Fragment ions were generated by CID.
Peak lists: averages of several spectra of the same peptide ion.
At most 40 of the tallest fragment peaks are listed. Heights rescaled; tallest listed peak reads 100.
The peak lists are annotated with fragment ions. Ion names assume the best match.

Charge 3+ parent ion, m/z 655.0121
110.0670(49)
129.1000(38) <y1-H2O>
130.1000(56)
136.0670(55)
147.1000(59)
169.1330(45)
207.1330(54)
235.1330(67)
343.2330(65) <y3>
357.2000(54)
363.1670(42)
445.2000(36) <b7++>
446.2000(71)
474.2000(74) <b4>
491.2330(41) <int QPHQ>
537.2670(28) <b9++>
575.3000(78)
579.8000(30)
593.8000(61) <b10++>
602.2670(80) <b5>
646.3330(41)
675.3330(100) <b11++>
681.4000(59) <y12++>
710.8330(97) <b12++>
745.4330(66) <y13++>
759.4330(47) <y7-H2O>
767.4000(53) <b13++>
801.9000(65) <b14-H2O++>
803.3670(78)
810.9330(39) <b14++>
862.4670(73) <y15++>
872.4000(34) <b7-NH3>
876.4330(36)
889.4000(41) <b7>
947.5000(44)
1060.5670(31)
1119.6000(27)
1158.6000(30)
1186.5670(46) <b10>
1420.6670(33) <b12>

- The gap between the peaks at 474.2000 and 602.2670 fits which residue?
  Between the peaks lies a gap of 128.0670, matching glutamine (Q), for which the residue mass is 128.0586.

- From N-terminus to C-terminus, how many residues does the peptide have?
  17 residues.

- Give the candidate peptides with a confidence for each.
  - Q[-17.0265]QPHQMRPSLYALSPVK (confidence 99%)

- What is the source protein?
  Synaptopodin (Synpo, Q9Z327), residues 794 to 810.